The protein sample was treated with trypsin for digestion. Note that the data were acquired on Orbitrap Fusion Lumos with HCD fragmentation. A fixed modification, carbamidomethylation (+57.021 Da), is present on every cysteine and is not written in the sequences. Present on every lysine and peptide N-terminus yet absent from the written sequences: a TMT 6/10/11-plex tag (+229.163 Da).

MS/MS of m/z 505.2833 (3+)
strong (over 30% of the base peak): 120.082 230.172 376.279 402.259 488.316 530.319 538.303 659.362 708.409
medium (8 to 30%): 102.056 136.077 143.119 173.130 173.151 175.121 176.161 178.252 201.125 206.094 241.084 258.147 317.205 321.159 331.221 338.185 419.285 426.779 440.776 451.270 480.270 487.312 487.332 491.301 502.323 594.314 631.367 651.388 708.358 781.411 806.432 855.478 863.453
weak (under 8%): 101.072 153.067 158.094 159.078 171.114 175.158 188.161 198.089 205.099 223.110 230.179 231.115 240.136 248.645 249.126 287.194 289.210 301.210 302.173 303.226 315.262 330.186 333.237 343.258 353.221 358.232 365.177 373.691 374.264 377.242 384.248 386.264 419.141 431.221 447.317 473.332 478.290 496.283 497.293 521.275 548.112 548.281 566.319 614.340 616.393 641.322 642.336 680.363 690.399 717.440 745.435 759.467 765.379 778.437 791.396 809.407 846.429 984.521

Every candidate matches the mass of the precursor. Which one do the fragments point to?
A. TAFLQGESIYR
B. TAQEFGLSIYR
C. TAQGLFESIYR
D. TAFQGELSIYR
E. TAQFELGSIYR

Select B (TAQEFGLSIYR).

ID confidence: firm
What each peak is:
| m/z | ion |
|---|---|
| 175.121 | y1 |
| 338.185 | y2 |
| 451.270 | y3 |
| 538.303 | y4 |
| 651.388 | y5 |
| 708.409 | y6 |
| 855.478 | y7 |
| 984.521 | y8 |
| 331.221 | b1 |
| 402.259 | b2 |
| 530.319 | b3 |
| 659.362 | b4 |
| 806.432 | b5 |
| 863.453 | b6 |
| 158.094 | y1-17 |
| 321.159 | y2-17 |
| 521.275 | y4-17 |
| 690.399 | y6-18 |
| 548.281 | y9-17^2 |
| 384.248 | b2-18 |
| 642.336 | b4-17 |
| 846.429 | b6-17 |
| 303.226 | a1 |
| 374.264 | a2 |
| 502.323 | a3 |
| 631.367 | a4 |
| 778.437 | a5 |
| 143.119 | internal-GL-28 |
| 171.114 | internal-GL |
| 173.130 | internal-LS-28 |
| 201.125 | internal-LS |
| 205.099 | internal-FG |
| 240.136 | internal-GLS-18 |
| 258.147 | internal-GLS |
| 101.072 | imm Q |
| 102.056 | imm E |
| 120.082 | imm F |
| 136.077 | imm Y |
| 230.172 | tag ion |